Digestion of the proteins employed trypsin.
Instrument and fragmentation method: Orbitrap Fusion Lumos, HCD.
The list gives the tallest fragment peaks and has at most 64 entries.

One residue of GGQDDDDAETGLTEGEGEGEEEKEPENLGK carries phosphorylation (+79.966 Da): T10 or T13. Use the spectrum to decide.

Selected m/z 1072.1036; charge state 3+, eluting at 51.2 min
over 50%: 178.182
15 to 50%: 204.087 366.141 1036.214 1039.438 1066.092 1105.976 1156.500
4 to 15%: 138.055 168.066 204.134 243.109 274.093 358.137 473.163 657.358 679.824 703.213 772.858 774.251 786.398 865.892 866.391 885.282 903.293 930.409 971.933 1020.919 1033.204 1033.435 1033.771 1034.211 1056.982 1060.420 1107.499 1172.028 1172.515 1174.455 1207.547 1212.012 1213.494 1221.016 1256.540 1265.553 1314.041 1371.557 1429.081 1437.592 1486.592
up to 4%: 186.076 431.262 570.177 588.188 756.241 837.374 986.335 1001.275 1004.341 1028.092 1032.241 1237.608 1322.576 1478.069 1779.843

T13 bears the modification, and the peptide is GGQDDDDAETGLT(+79.97)EGEGEGEEEKEPENLGK. The assignment to T13 agrees with y18++ at 1020.919, y20++ at 1105.976 and b12+ at 1174.455, while the assignment to T10 does not.

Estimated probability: 99%
Labelled peaks:
1039.438 → precursor-H3PO4+++
1156.500 → y21++
1066.092 → precursor-H2O+++
1105.976 → y20++
1256.540 → y23++
772.858 → y14++
971.933 → y18-H3PO4++
866.391 → y16++ iso1
1020.919 → y18++
1486.592 → y27++
657.358 → y6+
1429.081 → y26++
1221.016 → y22++
930.409 → y17++
865.892 → y16++
1107.499 → y21-H3PO4++
1371.557 → y25++
1056.982 → y20-H3PO4++
903.293 → b9+
1314.041 → y24++
679.824 → y12++
243.109 → b3+
1172.028 → y22-H3PO4++
1437.592 → y27-H3PO4++
774.251 → b8+
473.163 → b5+
1212.012 → y22-H2O++
885.282 → b9-H2O+
1174.455 → b12+
1207.547 → y23-H3PO4++
358.137 → b4+
204.134 → y2+
703.213 → b7+
786.398 → y7+
1004.341 → b10+
986.335 → b10-H2O+
431.262 → y4+
588.188 → b6+
837.374 → y15++
1322.576 → y25-H3PO4++
1478.069 → y27-NH3++
570.177 → b6-H2O+
756.241 → b8-H2O+